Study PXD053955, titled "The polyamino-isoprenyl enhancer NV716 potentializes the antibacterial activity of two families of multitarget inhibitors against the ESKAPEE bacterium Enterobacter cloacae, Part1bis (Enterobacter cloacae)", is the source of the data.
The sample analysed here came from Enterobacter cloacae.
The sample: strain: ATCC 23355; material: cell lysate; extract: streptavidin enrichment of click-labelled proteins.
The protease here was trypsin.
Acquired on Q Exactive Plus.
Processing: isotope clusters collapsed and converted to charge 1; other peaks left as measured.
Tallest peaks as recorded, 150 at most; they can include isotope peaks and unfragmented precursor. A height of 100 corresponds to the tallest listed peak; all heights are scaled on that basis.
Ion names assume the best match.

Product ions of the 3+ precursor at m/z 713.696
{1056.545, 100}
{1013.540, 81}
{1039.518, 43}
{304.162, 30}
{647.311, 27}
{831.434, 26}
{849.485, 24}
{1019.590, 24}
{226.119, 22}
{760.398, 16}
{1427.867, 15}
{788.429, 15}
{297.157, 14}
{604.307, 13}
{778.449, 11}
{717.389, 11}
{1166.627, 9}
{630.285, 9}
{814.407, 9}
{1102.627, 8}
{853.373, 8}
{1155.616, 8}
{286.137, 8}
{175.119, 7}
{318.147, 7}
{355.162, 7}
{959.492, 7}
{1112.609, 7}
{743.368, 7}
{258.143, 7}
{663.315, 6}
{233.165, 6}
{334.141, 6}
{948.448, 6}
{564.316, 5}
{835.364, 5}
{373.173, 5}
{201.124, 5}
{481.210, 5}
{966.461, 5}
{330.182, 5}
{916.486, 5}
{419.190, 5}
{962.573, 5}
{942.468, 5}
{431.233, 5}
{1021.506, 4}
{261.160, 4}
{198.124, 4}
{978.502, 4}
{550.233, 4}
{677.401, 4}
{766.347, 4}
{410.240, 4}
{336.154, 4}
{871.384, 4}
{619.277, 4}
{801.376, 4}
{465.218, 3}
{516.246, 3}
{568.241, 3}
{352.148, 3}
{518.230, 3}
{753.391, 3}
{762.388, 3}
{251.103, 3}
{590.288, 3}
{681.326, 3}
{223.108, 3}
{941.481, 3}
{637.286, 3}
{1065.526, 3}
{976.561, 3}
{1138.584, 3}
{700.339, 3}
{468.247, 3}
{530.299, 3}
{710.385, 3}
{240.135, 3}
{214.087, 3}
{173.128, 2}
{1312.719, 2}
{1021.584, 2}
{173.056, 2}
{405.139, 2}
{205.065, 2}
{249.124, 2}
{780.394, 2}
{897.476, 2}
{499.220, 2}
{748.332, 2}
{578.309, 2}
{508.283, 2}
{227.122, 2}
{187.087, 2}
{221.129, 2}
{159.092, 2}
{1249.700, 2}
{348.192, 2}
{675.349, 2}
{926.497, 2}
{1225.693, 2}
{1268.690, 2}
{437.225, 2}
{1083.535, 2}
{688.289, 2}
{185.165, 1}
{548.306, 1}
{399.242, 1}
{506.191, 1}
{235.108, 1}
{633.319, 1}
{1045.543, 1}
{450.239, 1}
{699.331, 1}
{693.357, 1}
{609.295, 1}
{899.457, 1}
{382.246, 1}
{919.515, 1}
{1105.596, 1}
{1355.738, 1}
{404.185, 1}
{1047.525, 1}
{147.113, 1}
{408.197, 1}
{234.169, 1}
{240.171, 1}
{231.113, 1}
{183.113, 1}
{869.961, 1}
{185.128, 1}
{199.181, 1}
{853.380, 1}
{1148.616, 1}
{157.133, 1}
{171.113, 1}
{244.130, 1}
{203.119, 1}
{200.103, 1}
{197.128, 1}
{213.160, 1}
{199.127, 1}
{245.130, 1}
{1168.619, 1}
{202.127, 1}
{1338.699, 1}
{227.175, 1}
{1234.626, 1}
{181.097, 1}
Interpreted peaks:
175.119	y1
304.162	y2
419.190	y3
590.288	y4
647.311	y5
760.398	y6
831.434	y7
959.492	y8
1056.545	y9
1155.616	y10
578.309	y10^2
1268.690	y11
1355.738	y12
675.349	y18^3
173.056	b2
286.137	b3
373.173	b4
637.286	b6
871.384	b8
1083.535	b10
630.285	y5-NH3
743.368	y6-NH3
814.407	y7-NH3
941.481	y8-H2O
942.468	y8-NH3
1039.518	y9-NH3
1138.584	y10-NH3
1338.699	y12-NH3
355.162	b4-H2O
518.230	b5-H2O
619.277	b6-H2O
766.347	b7-H2O
853.373	b8-H2O
966.461	b9-H2O
1065.526	b10-H2O
258.143	a3
157.133	internal-AL-CO
171.113	internal-GI
173.128	internal-IS-CO
183.113	internal-IS-H2O
185.128	internal-AL
185.165	internal-IV-CO
197.128	internal-VP
198.124	internal-PQ-CO
200.103	internal-QA
201.124	internal-IS
213.160	internal-IV
221.129	internal-TF-CO
223.108	internal-SY-CO
226.119	internal-PQ
231.113	internal-TF-H2O
235.108	internal-FS
249.124	internal-TF
251.103	internal-SY
297.157	internal-PQA
318.147	internal-TFS-H2O
330.182	internal-FSI-H2O
334.141	internal-SYT-H2O
336.154	internal-TFS
348.192	internal-FSI
352.148	internal-SYT
410.240	internal-PQAL
499.220	internal-SYTF
199.127	internal-PQ-CO iso1
202.127	internal-IS iso1
227.122	internal-PQ iso1
Hits:
1. DGISYTFSIVPQALGK(+43.01)DER: 90%
PTMs: carbamylation on K16
Molecular formula: C94H147N25O32
Calculated mass: 2138.0644 Da
Backbone bonds with an ion: 17 of 18
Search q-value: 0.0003
Organism: Enterobacter cloacae
Order taken from the database: Y5-T6